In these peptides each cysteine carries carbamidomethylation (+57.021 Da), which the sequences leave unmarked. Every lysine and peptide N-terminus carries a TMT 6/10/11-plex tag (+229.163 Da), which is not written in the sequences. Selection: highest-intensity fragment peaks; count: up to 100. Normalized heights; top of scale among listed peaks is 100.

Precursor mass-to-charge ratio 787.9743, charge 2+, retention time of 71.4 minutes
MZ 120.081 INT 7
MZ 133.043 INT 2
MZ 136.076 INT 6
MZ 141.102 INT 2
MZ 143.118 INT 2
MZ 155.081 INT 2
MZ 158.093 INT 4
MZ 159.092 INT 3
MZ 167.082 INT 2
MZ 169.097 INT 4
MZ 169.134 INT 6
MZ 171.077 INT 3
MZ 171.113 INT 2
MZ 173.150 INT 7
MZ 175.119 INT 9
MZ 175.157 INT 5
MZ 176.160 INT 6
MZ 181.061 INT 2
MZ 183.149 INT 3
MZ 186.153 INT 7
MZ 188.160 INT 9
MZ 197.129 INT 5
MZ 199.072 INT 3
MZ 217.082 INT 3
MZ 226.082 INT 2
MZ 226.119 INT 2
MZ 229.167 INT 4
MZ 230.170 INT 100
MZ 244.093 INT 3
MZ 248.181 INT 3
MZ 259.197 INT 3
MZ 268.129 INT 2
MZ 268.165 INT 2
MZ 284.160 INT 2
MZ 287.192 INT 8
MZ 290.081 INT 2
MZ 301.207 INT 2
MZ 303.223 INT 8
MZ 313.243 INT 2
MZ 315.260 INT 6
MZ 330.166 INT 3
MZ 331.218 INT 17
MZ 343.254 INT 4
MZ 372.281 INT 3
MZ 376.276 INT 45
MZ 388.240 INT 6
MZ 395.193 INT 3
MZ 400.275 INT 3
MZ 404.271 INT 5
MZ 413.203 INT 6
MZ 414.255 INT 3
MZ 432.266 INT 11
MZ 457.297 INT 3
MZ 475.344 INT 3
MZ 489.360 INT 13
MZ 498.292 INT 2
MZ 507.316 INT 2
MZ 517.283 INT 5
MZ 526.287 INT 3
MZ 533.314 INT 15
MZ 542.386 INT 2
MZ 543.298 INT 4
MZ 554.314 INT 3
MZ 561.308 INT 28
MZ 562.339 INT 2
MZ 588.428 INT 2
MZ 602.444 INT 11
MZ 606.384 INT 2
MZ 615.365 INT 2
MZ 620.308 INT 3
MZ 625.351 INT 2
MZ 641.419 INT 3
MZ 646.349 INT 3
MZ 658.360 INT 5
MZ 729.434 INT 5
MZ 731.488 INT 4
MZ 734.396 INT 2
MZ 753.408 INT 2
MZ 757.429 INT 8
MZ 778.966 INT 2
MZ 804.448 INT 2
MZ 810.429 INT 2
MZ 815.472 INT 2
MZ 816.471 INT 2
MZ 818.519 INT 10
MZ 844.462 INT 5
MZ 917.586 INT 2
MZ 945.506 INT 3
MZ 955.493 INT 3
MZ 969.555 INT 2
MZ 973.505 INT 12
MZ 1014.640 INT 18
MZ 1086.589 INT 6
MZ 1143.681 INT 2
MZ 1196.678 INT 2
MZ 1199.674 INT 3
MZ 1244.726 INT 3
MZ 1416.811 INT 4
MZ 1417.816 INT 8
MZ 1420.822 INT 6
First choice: TTEPVSELLK
ID confidence: confident
Calculated mass: 1573.9333 Da; Precursor mass error: +0.5 ppm; Protein: Cathepsin D (Ctsd, P18242); Location: 63-72; Taxon: Mus musculus; Observed mass: 1573.934 Da; Residues whose order the peaks leave open: none
Annotated peaks:
m/z 169.13: int. PV-CO
m/z 197.13: int. PV
m/z 199.07: int. SE-H2O
m/z 217.08: int. SE
m/z 230.17: intact tag
m/z 284.16: int. PVS
m/z 303.22: a1
m/z 330.17: int. SEL
m/z 331.22: b1
m/z 376.28: y1
m/z 404.27: a2
m/z 413.20: int. EPVS
m/z 414.26: b2-H2O
m/z 432.27: b2
m/z 489.36: y2
m/z 526.29: int. PVSEL
m/z 533.31: a3
m/z 543.30: b3-H2O
m/z 561.31: b3
m/z 602.44: y3
m/z 658.36: b4
m/z 729.43: a5
m/z 731.49: y4
m/z 757.43: b5
m/z 778.97: p-H2O^2+
m/z 816.47: a6
m/z 818.52: y5
m/z 844.46: b6
m/z 917.59: y6
m/z 945.51: a7
m/z 955.49: b7-H2O
m/z 973.51: b7
m/z 1014.64: y7
m/z 1086.59: b8
m/z 1143.68: y8
m/z 1199.67: b9
m/z 1244.73: y9

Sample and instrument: Species of origin: Mus musculus. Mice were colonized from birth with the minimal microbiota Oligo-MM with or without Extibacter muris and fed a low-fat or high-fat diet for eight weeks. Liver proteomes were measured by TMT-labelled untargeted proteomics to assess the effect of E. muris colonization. Experimental condition: material: liver. Peptides were produced with trypsin as the protease. Spectra from Q Exactive HF.